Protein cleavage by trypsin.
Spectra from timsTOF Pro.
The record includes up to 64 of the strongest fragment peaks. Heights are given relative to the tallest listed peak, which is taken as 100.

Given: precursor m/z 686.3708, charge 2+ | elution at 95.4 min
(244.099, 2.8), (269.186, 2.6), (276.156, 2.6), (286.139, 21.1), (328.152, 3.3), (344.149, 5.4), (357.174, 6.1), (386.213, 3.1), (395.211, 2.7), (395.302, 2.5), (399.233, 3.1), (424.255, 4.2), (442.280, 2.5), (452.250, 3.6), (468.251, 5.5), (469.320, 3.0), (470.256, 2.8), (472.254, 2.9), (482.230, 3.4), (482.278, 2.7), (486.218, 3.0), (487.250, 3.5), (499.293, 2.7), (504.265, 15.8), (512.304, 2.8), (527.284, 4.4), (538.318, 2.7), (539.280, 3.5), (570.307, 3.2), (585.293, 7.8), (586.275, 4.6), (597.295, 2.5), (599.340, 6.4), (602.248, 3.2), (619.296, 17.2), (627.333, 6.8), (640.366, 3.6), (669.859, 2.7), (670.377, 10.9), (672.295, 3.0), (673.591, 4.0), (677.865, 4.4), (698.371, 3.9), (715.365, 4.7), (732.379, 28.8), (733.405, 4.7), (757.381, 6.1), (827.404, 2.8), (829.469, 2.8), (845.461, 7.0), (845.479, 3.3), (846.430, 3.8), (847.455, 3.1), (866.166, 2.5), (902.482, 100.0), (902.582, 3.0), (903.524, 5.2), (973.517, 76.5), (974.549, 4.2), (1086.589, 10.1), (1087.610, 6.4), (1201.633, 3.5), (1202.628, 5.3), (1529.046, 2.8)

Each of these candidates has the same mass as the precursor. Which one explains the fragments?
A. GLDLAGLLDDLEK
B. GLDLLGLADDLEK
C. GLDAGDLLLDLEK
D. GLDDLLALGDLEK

The answer is A. Matching the b and y ions to the spectrum gives 13 for A, 8 for B, 6 for C and 7 for D.

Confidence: secure, 99%
Matched peaks: y2 (276.156), b3 (286.139), int DLAG (357.174), b5-H2O (452.250), b5 (470.256), y4 (504.265), b6 (527.284), y5 (619.296), b7 (640.366), precursor-NH3²⁺ (677.865), y6 (732.379), y7 (845.461), y8 (902.482), y9 (973.517), y10 (1086.589), y11 (1201.633)